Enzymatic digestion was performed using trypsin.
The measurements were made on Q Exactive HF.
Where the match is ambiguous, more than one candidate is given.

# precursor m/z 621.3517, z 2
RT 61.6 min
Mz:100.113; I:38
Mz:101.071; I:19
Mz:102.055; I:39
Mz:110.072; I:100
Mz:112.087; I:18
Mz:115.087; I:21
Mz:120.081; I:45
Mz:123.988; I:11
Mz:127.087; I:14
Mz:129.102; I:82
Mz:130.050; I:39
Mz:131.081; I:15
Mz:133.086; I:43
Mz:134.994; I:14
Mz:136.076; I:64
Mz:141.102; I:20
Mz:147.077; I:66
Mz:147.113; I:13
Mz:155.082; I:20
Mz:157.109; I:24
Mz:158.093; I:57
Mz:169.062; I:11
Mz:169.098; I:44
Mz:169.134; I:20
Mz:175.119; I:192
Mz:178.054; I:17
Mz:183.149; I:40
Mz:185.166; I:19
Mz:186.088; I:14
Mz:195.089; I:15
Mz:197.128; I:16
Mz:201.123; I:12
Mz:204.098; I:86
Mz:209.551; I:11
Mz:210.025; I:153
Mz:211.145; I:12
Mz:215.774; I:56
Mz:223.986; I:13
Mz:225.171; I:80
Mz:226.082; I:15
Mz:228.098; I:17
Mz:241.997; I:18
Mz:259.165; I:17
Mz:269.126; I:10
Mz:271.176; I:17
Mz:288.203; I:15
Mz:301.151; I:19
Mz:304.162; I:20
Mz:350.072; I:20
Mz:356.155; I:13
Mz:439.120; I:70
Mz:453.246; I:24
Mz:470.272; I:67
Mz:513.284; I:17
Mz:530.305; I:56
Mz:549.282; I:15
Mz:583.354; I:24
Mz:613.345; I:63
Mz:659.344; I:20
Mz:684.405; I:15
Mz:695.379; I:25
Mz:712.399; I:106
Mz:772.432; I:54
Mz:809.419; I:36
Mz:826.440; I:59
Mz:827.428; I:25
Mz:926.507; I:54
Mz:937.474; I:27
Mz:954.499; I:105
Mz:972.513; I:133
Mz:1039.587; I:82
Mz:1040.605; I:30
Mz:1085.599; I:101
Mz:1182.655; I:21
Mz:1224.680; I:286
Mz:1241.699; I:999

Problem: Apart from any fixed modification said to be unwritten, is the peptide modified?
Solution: No, there is none to report.

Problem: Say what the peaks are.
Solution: 101.071 imm(Q), 102.055 imm(E), 112.087 imm(R-17), 157.109 y1-18, 158.093 y1-17, 175.119 y1, 271.176 y2-17, 288.203 y2, 453.246 b4-17, 470.272 b4, 513.284 y4-17, 530.305 y4, 583.354 b5, 659.344 y5, 684.405 a6, 695.379 b6-17, 712.399 b6, 772.432 y6, 809.419 b7-17, 826.440 b7, 926.507 a8, 937.474 b8-17, 954.499 b8, 972.513 y8, 1085.599 y9, 1241.699 prec

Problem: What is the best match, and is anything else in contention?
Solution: RLAELENQLR [99%]

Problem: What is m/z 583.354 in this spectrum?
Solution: m/z: 583.354 | Ion: b5 | Description: the first 5 residues (RLAEL), charge 1+

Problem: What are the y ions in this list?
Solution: y1, y2, y4, y5, y6, y8 and y9.